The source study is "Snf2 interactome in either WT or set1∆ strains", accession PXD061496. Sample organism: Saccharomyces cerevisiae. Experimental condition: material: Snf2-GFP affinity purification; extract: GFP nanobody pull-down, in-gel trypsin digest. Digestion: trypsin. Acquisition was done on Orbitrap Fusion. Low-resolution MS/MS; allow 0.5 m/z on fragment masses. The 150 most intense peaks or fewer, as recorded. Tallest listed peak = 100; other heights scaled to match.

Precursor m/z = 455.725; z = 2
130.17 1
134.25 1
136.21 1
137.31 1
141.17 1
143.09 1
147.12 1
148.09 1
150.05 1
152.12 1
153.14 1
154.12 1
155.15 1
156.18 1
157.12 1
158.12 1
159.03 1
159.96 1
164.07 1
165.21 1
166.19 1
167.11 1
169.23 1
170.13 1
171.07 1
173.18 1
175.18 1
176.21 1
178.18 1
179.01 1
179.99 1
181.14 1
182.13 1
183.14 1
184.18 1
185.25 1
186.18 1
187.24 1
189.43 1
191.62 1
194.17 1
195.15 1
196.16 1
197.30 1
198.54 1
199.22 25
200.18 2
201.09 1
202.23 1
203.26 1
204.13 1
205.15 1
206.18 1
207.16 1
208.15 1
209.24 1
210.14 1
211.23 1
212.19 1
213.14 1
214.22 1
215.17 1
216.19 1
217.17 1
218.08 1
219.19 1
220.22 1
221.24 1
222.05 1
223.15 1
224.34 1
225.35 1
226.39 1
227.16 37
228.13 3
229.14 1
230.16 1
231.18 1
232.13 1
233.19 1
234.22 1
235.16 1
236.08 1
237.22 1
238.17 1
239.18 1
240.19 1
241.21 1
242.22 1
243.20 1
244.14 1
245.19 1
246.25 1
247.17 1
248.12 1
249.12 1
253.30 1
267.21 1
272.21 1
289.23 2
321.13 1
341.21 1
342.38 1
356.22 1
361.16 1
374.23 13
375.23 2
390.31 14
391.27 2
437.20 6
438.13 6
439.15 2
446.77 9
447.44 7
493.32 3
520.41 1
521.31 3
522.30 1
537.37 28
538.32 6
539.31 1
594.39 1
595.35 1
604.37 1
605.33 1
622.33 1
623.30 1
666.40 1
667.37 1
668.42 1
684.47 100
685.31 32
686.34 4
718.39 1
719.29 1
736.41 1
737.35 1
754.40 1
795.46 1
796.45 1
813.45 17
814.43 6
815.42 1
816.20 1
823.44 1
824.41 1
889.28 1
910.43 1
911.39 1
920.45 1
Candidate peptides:
1) PEFFTNR (confidence 99%)
Mods: none | Molecular formula: C42H59N11O12 | Calculated mass: 909.4345 Da | Share of listed intensity explained: 84% | Cleavages seen: 5 of 6 | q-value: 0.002 | From protein: SWI/SNF complex subunit SWI3 (SWI3, P32591) | Location: 328-334 | Organism: Saccharomyces cerevisiae | Peptide ends: one end was not made by the enzyme | Residues the ladder does not order: N6-R7
Identified fragments: y2+ at 289.23 | y3+ at 390.31 | y4+ at 537.37 | y5+ at 684.47 | y6+ at 813.45 | b2+ at 227.16 | b3+ at 374.23 | b4+ at 521.31 | a2+ at 199.22 | a4+ at 493.32 | precursor-H2O++ at 446.77 | b3+ 13C at 375.23 | y3+ 13C at 391.27 | b4+ 13C at 522.30 | y4+ 13C at 538.32 | y5+ 13C at 685.31 | y6+ 13C at 814.43